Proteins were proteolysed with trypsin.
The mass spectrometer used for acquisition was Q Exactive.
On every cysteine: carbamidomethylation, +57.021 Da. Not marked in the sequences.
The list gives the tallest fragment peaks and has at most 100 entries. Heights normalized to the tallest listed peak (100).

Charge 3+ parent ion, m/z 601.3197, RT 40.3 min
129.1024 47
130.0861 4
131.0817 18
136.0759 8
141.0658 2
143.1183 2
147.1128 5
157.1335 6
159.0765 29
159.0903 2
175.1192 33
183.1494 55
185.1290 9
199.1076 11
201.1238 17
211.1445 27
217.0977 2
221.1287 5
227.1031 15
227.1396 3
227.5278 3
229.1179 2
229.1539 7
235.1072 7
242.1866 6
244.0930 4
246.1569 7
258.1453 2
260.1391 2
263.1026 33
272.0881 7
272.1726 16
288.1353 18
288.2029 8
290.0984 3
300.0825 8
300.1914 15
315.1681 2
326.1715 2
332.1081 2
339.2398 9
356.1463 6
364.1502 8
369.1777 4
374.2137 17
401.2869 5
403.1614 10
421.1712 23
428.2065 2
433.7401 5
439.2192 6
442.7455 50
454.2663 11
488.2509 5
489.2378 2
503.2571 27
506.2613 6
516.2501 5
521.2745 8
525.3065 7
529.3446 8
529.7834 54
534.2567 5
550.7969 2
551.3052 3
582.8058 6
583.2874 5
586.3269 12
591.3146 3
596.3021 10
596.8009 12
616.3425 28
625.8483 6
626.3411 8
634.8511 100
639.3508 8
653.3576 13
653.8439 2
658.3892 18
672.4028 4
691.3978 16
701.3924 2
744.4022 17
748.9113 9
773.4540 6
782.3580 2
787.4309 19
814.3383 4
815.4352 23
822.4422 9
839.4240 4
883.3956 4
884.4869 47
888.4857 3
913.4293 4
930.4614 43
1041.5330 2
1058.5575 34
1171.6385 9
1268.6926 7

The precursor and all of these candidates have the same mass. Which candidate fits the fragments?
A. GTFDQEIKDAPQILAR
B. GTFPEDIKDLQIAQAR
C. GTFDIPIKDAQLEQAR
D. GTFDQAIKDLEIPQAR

Answer: C (GTFDIPIKDAQLEQAR). How many b and y ions does each candidate match? 7 for A, 6 for B, 20 for C and 8 for D.

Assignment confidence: confident
Fragment assignments:
131.0817  a2
141.0658  b2-H2O
159.0765  b2
175.1192  y1
183.1494  int IP-CO
201.1238  int DI-CO
211.1445  int IP
229.1179  int DI
235.1072  int FD-CO
242.1866  int IK
246.1569  y2
263.1026  int FD
288.1353  b3-H2O
315.1681  int KDA
326.1715  int DIP
339.2398  int PIK
364.1502  int TFD
374.2137  y3
403.1614  b4-H2O
421.1712  b4
454.2663  int PIKD
503.2571  y4
506.2613  a5
516.2501  b5-H2O
521.2745  b10-NH3++
525.3065  int PIKDA
529.7834  b10++
534.2567  b5
586.3269  y10++
616.3425  y5
625.8483  y11-H2O++
626.3411  y11-NH3++
634.8511  y11++
691.3978  y12++
744.4022  b7
748.9113  y13++
815.4352  y7
822.4422  y14++
913.4293  y8-NH3
930.4614  y8
1041.5330  b10-NH3
1058.5575  b10
1171.6385  y10
1268.6926  y11